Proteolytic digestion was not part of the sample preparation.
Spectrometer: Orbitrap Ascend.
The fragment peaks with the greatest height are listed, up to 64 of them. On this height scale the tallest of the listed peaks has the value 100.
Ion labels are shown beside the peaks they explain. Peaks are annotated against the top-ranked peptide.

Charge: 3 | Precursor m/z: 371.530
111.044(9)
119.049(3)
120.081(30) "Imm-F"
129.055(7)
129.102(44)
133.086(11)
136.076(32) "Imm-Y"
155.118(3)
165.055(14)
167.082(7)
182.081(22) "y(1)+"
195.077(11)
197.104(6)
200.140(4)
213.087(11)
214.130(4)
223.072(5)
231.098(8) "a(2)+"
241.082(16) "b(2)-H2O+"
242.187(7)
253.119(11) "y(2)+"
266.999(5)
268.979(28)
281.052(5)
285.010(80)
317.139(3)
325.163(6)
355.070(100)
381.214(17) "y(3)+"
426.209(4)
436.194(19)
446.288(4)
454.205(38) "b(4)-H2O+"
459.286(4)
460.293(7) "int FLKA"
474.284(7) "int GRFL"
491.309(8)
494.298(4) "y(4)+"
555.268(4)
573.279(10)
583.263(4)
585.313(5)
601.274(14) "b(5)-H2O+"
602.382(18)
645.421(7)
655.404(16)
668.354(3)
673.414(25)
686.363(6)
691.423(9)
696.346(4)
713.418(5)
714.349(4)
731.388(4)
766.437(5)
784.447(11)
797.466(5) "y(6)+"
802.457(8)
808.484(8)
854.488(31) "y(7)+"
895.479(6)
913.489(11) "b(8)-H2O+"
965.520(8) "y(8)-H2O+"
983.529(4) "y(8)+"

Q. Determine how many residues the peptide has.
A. 9 residues in total.

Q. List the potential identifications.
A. EEGRFLKAY [confident]

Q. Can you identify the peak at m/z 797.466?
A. m/z 797.466 is identified as y(6)+, representing the last 6 residues (RFLKAY), charge 1+.